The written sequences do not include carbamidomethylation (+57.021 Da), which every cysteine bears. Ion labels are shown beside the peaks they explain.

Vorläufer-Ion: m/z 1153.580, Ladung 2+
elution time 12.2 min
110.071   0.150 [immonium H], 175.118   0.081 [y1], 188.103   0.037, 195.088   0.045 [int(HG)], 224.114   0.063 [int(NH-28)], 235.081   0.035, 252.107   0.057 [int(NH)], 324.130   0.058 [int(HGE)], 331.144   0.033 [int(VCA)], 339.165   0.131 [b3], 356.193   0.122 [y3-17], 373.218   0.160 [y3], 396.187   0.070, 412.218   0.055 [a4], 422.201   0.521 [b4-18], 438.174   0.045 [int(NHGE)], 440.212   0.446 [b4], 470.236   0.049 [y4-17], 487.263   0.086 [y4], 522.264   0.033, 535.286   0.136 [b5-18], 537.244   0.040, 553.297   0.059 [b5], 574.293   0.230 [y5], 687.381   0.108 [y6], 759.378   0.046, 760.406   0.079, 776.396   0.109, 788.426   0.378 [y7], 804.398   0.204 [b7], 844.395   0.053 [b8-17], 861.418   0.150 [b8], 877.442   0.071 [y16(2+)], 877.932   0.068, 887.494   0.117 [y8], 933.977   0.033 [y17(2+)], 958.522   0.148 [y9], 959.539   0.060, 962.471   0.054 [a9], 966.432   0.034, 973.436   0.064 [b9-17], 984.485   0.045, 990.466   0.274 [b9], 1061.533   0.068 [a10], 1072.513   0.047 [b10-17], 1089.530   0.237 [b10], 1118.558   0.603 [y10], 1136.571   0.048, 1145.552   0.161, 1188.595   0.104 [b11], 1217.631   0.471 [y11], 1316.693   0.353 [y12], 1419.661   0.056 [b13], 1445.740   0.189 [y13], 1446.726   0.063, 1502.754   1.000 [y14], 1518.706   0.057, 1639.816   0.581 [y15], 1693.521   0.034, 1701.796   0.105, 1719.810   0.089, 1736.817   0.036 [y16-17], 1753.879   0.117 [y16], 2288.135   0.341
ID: (pyro)-QINTLNHGEVVCAVTISNPTR, near certain
Mods: cyclisation to pyroglutamate on the N-terminus; Formula: C97H160N30O33S; Theoretical neutral mass: 2305.1485 Da; Explained intensity: 84%; Backbone bonds with an ion: 17 of 20; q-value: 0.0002; Neutral mass: 2305.145 Da

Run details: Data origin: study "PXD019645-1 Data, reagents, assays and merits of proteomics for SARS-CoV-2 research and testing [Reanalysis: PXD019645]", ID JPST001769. The digestion used trypsin. The instrument in this experiment was Orbitrap Fusion Lumos.